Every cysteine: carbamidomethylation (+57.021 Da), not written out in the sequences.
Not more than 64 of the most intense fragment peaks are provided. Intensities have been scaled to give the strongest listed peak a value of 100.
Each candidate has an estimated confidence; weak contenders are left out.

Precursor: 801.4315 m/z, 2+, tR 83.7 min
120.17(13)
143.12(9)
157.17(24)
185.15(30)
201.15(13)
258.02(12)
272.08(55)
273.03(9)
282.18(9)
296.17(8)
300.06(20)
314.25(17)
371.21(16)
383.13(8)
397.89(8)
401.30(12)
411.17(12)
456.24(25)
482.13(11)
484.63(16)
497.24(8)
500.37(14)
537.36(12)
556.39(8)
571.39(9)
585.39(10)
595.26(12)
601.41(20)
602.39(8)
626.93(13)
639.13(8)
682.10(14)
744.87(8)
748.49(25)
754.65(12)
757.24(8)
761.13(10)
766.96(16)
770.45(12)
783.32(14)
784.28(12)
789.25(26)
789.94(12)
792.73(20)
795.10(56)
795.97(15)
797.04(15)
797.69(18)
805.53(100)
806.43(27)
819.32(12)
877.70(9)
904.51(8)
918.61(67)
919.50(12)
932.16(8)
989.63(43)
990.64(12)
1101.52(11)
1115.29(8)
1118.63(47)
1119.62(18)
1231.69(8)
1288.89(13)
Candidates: {"LAEGLEALGFTVEPR": 0.99}
Modifications: none
Elemental formula: C72H116N18O23
Theoretical neutral mass: 1600.8461 Da
Precursor mass error: +1.5 ppm
Intensity explained: 55%
Bond coverage: 13 of 14
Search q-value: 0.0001
Source protein: Glycine dehydrogenase (decarboxylating) (gcvP, A0AAX3WJE4)
Residues: 368-382
Order not shown by the fragments: P14-R15
What each peak is: 272.08 y2 +PR, 401.30 y3 +E, 500.37 y4 +V, 601.41 y5 +T, 748.49 y6 +F, 805.53 y7 +G, 918.61 y8 +L, 989.63 y9 +A, 1118.63 y10 +E, 1231.69 y11 +L, 1288.89 y12 +G, 744.87 y14²⁺ +AE, 185.15 b2 +LA, 314.25 b3 +E, 371.21 b4 +G, 296.17 b3-H2O, 585.39 a6, 157.17 a2 or y1-H2O, 792.73 precursor-H2O²⁺, 120.17 F immonium, 602.39 y5 isotope, 806.43 y7 isotope, 919.50 y8 isotope, 990.64 y9 isotope, 1119.62 y10 isotope

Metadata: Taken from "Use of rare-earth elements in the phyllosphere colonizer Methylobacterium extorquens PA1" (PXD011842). Sample origin: Methylorubrum extorquens PA1. The protein sample was treated with trypsin for digestion. The instrument was Orbitrap Fusion, and the fragmentation method was HCD. Fragment masses are of low resolution, good to about 0.5 m/z.